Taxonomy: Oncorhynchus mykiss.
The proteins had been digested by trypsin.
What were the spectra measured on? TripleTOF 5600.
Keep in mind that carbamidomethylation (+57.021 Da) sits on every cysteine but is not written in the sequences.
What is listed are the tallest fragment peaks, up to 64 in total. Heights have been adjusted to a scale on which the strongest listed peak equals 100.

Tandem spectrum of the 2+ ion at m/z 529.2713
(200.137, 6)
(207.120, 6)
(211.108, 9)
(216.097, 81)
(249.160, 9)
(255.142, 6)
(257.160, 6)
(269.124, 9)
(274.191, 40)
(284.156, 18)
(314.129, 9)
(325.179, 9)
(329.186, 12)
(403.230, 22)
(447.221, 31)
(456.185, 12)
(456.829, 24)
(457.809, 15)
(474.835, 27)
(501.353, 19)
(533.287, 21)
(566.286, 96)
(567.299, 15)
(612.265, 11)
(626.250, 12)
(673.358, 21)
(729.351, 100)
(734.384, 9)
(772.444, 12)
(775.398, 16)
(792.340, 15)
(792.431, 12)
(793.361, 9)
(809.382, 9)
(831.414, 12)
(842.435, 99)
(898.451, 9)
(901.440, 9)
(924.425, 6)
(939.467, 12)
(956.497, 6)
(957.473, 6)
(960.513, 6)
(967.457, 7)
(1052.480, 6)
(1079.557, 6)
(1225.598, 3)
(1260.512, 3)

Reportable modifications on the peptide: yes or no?
Negative.

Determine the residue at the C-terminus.
Arginine (R)

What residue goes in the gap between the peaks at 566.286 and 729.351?
The peaks are 163.065 apart, matching tyrosine (Y) with residue mass 163.063.

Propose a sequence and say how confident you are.
TNLYYEVR
Est. probability: 99%

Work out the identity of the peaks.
[(216.097, "b2"), (257.160, "y2-NH3"), (274.191, "y2"), (329.186, "b3"), (403.230, "y3"), (566.286, "y4"), (729.351, "y5"), (842.435, "y6"), (939.467, "y7-NH3"), (956.497, "y7")]

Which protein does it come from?
ATP-dependent DNA helicase (GSONMT00012928001, A0A060XQW2), residues 293 to 300 (not unique: other genes encoding it, 1).

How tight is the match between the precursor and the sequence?
The theoretical m/z is 529.2693, which gives an error of +3.8 ppm.